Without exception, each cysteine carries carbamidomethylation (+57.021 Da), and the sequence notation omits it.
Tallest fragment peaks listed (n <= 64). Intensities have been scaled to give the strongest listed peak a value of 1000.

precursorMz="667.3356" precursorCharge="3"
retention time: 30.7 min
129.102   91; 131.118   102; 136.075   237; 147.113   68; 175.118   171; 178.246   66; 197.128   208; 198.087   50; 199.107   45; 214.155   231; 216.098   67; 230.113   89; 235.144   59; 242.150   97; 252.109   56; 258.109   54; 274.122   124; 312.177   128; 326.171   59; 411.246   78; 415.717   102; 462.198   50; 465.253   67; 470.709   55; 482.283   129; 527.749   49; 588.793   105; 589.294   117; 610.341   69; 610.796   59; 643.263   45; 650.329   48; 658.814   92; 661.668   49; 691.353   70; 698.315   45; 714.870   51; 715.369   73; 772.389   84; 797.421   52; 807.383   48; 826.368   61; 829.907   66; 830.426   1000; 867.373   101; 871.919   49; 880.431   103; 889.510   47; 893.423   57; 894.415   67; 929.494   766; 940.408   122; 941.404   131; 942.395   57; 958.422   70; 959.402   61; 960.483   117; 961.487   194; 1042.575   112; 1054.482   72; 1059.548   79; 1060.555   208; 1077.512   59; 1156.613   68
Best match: QLTNDGSQNIVYGQAVHR
Est. probability: 0.99
Mods: none
Formula: C84H134N28O29
Precursor mass error: -1.1 ppm
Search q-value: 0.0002
Protein: S9 family peptidase (CTM59_08035, A0A2M8TJH4)
Species: Prevotella intermedia
Measured neutral mass: 1998.985 Da
Assigned peaks:
129.102   91 = ?; 131.118   102 = ?; 136.075   237 = imm(Y); 147.113   68 = ?; 175.118   171 = y(1); 178.246   66 = ?; 197.128   208 = ?; 198.087   50 = int. TN-H2O; 199.107   45 = ?; 214.155   231 = a(2); 216.098   67 = int. TN; 230.113   89 = ?; 235.144   59 = ?; 242.150   97 = b(2); 252.109   56 = ?; 258.109   54 = ?; 274.122   124 = ?; 312.177   128 = y(2); 326.171   59 = b(3)-NH3; 411.246   78 = y(3); 415.717   102 = y(7)++; 462.198   50 = ?; 465.253   67 = y(8)++; 470.709   55 = ?; 482.283   129 = y(4); 527.749   49 = ?; 588.793   105 = ?; 589.294   117 = ?; 610.341   69 = y(5); 610.796   59 = ?; 643.263   45 = ?; 650.329   48 = ?; 658.814   92 = ?; 661.668   49 = ?; 691.353   70 = ?; 698.315   45 = b(7)-H2O; 714.870   51 = y(13)++; 715.369   73 = y(13)++ isotope; 772.389   84 = y(14)++; 797.421   52 = ?; 807.383   48 = ?; 826.368   61 = b(8)-H2O; 829.907   66 = ?; 830.426   1000 = y(7); 867.373   101 = ?; 871.919   49 = ?; 880.431   103 = ?; 889.510   47 = ?; 893.423   57 = ?; 894.415   67 = ?; 929.494   766 = y(8); 940.408   122 = b(9)-H2O; 941.404   131 = b(9)-NH3; 942.395   57 = ?; 958.422   70 = b(9); 959.402   61 = ?; 960.483   117 = ?; 961.487   194 = ?; 1042.575   112 = y(9); 1054.482   72 = b(10)-NH3; 1059.548   79 = ?; 1060.555   208 = ?; 1077.512   59 = ?; 1156.613   68 = y(10)

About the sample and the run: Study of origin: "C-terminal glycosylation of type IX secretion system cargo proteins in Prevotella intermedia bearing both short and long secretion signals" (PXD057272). This one is from Prevotella intermedia ATCC 25611 = DSM 20706. Recorded for this sample: strain: ATCC 25611; medium: brain-heart infusion and tryptic soy broth with hemin, vitamin K and cysteine; time: 24 h growth. The digesting enzyme was trypsin. Peptides were fragmented with HCD and the spectra were recorded on Orbitrap Fusion Lumos.